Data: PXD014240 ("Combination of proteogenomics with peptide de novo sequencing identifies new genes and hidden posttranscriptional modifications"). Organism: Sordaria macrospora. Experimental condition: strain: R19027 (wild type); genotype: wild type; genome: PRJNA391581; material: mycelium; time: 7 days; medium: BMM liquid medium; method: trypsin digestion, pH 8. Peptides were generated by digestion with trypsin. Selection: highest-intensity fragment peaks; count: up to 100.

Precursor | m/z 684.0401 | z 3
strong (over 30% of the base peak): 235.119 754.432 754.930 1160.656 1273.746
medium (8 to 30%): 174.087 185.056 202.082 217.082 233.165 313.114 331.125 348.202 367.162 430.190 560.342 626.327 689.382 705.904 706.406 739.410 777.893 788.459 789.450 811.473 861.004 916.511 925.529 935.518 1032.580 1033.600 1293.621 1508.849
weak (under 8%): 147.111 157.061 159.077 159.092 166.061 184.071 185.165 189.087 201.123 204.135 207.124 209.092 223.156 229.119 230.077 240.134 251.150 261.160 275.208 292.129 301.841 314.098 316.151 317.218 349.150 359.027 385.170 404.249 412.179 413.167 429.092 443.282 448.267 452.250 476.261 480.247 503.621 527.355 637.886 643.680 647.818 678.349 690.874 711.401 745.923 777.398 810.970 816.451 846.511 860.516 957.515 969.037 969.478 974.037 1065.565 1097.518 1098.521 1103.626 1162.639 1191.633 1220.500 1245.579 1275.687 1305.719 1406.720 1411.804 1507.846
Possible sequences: {"NSEVLPHLGAWYRPLLGK": "highly likely"}
Matched intensity: 40%
Cleavages seen: 14 of 17
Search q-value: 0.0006
Peptide ends: one end was not made by the enzyme
Explained peaks: {"147.111": "y1", "159.092": "imm. W", "174.087": "a2", "184.071": "b2-H2O", "185.056": "b2-NH3", "202.082": "b2", "204.135": "y2", "313.114": "b3-H2O", "314.098": "b3-NH3", "316.151": "internal-SEV", "317.218": "y3", "331.125": "b3", "348.202": "internal-LPH", "412.179": "b4-H2O", "413.167": "b4-NH3", "430.190": "b4", "476.261": "internal-PHLGA", "527.355": "y5", "705.904": "y12^2", "745.923": "y13-NH3^2", "754.432": "y13^2", "777.398": "b7", "810.970": "y14^2", "846.511": "y7", "860.516": "y15^2", "916.511": "y16-NH3^2", "1032.580": "y8", "1103.626": "y9", "1160.656": "y10", "1273.746": "y11", "1507.846": "y13", "1508.849": "y13 13C"}